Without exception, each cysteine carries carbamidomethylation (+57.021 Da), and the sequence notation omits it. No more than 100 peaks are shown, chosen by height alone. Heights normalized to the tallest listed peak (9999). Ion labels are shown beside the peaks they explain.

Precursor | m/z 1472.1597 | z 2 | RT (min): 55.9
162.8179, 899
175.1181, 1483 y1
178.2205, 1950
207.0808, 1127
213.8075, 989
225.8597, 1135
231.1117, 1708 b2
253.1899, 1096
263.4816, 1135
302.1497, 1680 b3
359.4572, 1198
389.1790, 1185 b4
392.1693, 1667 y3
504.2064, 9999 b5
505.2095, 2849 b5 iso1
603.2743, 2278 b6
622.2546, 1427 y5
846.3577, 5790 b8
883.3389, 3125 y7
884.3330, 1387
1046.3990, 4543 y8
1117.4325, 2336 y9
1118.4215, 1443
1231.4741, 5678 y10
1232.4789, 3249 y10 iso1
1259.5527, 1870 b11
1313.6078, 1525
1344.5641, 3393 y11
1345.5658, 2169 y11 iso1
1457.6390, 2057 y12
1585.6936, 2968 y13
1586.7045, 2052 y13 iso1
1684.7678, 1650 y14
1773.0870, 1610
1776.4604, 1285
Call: [Delta:H(2)C(2)]-FGASDVQDLNWVQLLNAYTCTECGR
Match probability: 90%
Other candidates: none found
Calculated mass: 2942.3327 Da
Mass error: -9.5 ppm
Matched intensity: 80%
Backbone bonds with an ion: 17 of 24
Protein match: Fe-S oxidoreductase-like protein (Fjoh_4583, A5FB45)
Residues: 292-316
Species: Flavobacterium johnsoniae
Precursor neutral mass: 2942.305 Da
Order taken from the database: F1-G2, Q7-D8, L9-W11, T19-C20, T21-E22, C23-G24

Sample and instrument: Sample species: Flavobacterium johnsoniae UW101. Sample conditions: strain: UW101; material: soluble fraction; extract: SDS-PAGE gel bands, trypsin digest. Protease for the digest: trypsin. What were the spectra measured on? Orbitrap Fusion Lumos.